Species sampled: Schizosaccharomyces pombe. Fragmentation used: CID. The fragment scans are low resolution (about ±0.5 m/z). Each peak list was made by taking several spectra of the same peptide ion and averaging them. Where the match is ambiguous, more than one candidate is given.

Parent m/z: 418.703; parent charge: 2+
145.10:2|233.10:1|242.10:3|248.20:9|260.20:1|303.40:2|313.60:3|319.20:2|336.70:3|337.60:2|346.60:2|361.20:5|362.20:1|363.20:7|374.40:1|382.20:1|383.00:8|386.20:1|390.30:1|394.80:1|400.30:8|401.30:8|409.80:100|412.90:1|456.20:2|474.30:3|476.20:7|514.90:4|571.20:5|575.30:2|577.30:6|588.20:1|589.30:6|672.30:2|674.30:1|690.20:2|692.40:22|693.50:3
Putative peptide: GSDTIDTK (firm, 99%)
Modifications: none
Share of listed intensity explained: 75%
Bonds covered: 5 of 7
Protein: Peroxiredoxin tpx1 (tpx1, O74887)
Residues: 176-183
Organism: Schizosaccharomyces pombe
Explained peaks: 145.10 = b2 | 242.10 = b3-H2O | 248.20 = y2 | 361.20 = b4 | 362.20 = b4 isotope | 363.20 = y3 | 409.80 = p-H2O++ | 456.20 = b5-H2O | 474.30 = b5 | 476.20 = y4 | 571.20 = b6-H2O | 577.30 = y5 | 589.30 = b6 | 692.40 = y6 | 693.50 = y6 isotope